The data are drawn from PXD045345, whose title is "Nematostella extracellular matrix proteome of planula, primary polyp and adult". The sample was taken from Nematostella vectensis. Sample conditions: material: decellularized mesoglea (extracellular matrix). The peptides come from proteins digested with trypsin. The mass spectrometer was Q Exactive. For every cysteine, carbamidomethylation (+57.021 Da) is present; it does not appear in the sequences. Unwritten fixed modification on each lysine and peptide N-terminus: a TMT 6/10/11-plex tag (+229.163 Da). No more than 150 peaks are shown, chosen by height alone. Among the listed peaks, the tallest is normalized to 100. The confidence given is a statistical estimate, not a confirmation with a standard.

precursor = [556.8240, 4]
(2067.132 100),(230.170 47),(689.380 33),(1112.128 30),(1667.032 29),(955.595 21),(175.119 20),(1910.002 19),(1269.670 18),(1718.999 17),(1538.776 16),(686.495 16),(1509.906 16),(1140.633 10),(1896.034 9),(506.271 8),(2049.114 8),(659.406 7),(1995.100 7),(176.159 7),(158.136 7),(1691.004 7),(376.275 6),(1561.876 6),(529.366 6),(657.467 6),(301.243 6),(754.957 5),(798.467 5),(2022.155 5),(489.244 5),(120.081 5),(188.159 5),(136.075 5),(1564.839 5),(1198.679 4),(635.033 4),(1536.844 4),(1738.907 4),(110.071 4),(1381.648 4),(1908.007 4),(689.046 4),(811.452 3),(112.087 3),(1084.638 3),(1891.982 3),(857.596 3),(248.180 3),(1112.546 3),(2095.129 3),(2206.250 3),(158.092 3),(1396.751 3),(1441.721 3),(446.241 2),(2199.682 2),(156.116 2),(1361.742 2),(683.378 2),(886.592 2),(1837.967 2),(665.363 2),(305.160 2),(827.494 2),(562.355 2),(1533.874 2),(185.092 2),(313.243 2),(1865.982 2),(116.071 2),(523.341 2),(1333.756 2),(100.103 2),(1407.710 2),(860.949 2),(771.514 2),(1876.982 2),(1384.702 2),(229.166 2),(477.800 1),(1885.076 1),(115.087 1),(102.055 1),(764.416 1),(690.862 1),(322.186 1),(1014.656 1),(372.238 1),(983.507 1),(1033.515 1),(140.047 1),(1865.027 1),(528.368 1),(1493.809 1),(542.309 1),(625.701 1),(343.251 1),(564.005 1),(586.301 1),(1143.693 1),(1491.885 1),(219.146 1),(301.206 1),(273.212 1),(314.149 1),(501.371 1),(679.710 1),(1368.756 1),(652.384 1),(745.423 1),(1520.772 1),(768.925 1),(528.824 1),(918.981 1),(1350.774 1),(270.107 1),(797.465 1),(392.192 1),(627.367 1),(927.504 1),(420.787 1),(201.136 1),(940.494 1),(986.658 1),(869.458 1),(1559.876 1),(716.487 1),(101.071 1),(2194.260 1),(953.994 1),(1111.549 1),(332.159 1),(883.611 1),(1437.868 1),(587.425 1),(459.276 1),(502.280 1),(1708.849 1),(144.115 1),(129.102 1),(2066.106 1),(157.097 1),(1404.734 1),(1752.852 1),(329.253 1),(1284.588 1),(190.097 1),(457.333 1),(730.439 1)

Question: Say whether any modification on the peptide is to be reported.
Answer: No, there is none to report.

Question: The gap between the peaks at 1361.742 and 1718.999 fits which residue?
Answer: The gap amounts to 357.257; the matching residue is lysine (K) with a TMT 6/10/11-plex tag at residue mass 357.258.

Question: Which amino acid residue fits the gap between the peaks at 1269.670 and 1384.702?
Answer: Subtraction gives 115.032, which matches the residue mass of aspartate (D) (115.027).

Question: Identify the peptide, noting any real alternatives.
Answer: VKPGDEGGYKPSFR
Certainty: 99%

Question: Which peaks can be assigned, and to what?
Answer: y_1 = 175.12 | y_2 = 322.19 | y_4 = 506.27 | y_7^2+ = 542.31 | y_8 = 1140.63 | y_9 = 1269.67 | y_10 = 1384.70 | y_11 = 1441.72 | y_12 = 1538.78 | y_13 = 1896.03 | b_2 = 686.50 | b_4^2+ = 420.79 | b_5 = 955.60 | b_6 = 1084.64 | b_8 = 1198.68 | b_9 = 1361.74 | b_10 = 1719.00 | b_12^3+ = 635.03 | y_1-NH3 = 158.09 | y_2-NH3 = 305.16 | y_3-NH3 = 392.19 | y_4-NH3 = 489.24 | y_12-H2O = 1520.77 | b_12-H2O = 1885.08 | a_1 = 301.24 | a_9 = 1333.76 | a_10 = 1691.00 | int(PGD) = 270.11 | int(PSF-H2O) = 314.15 | int(PSF) = 332.16 | int(KPGD) = 627.37 | E immonium = 102.06 | R-NH3 immonium = 112.09 | F immonium = 120.08 | Y immonium = 136.08 | tag ion = 230.17